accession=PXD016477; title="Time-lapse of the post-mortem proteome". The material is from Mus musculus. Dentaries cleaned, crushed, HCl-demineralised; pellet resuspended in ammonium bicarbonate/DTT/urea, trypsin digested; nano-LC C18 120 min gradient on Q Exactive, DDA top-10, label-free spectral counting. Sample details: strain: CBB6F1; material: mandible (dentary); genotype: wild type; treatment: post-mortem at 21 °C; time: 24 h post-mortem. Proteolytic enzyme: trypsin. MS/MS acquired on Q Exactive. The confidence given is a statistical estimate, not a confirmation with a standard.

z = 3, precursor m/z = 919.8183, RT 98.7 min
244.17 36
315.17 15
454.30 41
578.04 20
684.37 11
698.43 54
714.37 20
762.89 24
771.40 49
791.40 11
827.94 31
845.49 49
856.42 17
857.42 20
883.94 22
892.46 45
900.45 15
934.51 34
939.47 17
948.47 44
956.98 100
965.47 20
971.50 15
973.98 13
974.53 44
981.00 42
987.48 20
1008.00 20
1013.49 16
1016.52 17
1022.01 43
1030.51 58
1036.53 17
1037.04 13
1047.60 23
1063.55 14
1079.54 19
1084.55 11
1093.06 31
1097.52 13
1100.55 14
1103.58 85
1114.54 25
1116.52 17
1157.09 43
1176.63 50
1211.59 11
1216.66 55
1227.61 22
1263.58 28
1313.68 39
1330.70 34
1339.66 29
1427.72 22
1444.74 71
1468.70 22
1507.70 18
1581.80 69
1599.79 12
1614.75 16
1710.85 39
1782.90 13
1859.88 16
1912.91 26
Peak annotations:
244.17 → y2 +PK
454.30 → y4 +PL
698.43 → y6 +PF
845.49 → y7 +F
974.53 → y8 +E
1103.58 → y9 +E
1216.66 → y10 +L
1330.70 → y11 +N
1444.74 → y12 +N
1581.80 → y13 +H
791.40 → y13^2+
1710.85 → y14 +E
981.00 → y16^2+ +HL
315.17 → b3 +LSN
684.37 → b6 +LQQ
934.51 → b8 +LH
1047.60 → b9 +L
1176.63 → b10 +E
1313.68 → b11 +H
1427.72 → b12 +N
714.37 → b12^2+
771.40 → b13^2+ +N
827.94 → b14^2+ +L
892.46 → b15^2+ +E
956.98 → b16^2+ +E
1030.51 → b17^2+ +F
1093.06 → y18-17^2+
1157.09 → y19-17^2+
762.89 → b13-17^2+
883.94 → b15-17^2+
948.47 → b16-17^2+
1022.01 → b17-17^2+
Proposed sequence: LSNLQQLHLEHNNLEEFPFPLPK, probability 99%
Mods: none; Molecular formula: C127H193N33O36; Mass error: +1.6 ppm; Backbone bonds with an ion: 15 of 22; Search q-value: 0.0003; Precursor neutral mass: 2756.433 Da; Order not shown by the fragments: L1-N3, L4-Q6, P18-F19, P20-L21, P22-K23